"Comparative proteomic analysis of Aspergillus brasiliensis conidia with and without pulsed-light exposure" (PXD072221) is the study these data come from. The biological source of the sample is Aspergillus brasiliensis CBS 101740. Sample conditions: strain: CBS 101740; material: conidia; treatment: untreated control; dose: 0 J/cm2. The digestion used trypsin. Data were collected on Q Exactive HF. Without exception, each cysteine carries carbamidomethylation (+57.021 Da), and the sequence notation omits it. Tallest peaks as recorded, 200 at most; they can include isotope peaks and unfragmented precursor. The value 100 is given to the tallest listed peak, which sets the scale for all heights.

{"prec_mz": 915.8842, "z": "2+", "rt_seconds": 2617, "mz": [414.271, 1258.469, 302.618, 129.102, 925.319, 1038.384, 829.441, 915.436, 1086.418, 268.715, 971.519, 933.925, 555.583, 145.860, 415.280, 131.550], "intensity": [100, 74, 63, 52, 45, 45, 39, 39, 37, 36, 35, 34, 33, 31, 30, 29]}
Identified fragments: 925.32 is y7, 1038.38 is y8, 1258.47 is y10
Hits: {"TLTEQGYIMDDDCNR": "60%"}
Neutral mass: 1829.754 Da